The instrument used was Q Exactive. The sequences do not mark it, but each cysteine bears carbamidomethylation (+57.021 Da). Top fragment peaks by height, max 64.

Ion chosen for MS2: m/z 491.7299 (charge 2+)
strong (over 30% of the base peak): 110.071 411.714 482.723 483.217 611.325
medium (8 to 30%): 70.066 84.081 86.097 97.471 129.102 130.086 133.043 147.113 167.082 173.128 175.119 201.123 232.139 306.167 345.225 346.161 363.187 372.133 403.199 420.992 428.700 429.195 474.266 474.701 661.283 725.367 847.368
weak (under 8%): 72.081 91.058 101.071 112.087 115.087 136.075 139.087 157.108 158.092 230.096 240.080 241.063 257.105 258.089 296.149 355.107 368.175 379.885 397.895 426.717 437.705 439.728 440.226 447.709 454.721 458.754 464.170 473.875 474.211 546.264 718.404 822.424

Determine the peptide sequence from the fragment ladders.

The precursor's neutral mass is 981.445 Da, given m/z 491.7299 and charge 2+.

The y ladder begins at 19.018 (water plus a proton) and is read from the C-terminus:
y1 175.119: +156.101 = R
y2 232.139: +57.020 = G
y3 345.225: +113.086 = L/I
y4 474.266: +129.041 = E
y5 611.325: +137.059 = H
y6 725.367: +114.042 = N
y7 822.424: +97.057 = P
From the final y ion to the full peptide (MH+): 160.03 = C(+57.02)

b ions: N-terminus first, starting mass one proton (1.007):
b2 258.089: +257.082 = a gap that could be C(+57.02) + P, or E + Q
b3 372.133: +114.044 = N

So the match is CPNHELGR, and its mass works out to 981.445 Da. The ladders do not distinguish L from I.

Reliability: 99%
Annotated peaks: 483.217 [p-NH3^2], 110.071 [immonium H], 411.714 [y7^2], 482.723 [p-H2O^2], 611.325 [y5], 725.367 [y6], 474.266 [y4], 363.187 [y6^2], 345.225 [y3], 86.097 [immonium L/I], 175.119 [y1], 70.066 [immonium P], 403.199 [y7-NH3^2], 133.043 [a1], 306.167 [y5^2], 232.139 [y2], 372.133 [b3], 230.096 [a2], 112.087 [immonium R-NH3], 258.089 [b2], 822.424 [y7], 240.080 [b2-H2O], 158.092 [y1-NH3], 157.108 [y1-H2O], 355.107 [b3-NH3]